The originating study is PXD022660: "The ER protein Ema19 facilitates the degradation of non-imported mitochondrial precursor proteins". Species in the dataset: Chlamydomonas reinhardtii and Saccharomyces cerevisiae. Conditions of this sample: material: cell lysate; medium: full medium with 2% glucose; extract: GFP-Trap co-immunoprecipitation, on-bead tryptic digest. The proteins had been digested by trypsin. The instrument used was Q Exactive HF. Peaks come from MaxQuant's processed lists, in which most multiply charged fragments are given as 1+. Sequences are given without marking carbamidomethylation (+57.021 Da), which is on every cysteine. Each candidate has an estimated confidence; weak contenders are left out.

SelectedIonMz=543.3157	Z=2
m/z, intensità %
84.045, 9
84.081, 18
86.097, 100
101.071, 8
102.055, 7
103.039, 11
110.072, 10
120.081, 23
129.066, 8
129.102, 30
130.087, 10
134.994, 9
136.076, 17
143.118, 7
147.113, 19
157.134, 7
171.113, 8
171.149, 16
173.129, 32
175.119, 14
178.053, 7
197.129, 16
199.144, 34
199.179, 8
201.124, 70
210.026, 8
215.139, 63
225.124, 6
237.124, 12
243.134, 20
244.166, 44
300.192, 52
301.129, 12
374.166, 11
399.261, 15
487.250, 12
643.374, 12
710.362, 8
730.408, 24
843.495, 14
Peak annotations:
imm E-H2O	84.045
imm K-NH3	84.081
imm L/I	86.097
imm Q	101.071
a1	102.055
y1-H2O	129.102
y1-NH3	130.087
y1	147.113
a2	215.139
b2-H2O	225.124
b2	243.134
y2	244.166
internal-SSAQ	374.166
y6	643.374
y7	730.408
y8	843.495
First choice: EILSSAQIPK
Assignment confidence: high
Alternatives: none close
Molecular formula: C48H84N12O16
Monoisotopic mass: 1084.6128 Da
Explained intensity: 49%
Cleavages seen: 5 of 9
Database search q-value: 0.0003
Protein match: SMY2 homolog 2 (SYH1, Q02875)
Organism: Saccharomyces cerevisiae
Neutral mass: 1084.617 Da
Order not shown by the fragments: E1-I2, S5-I8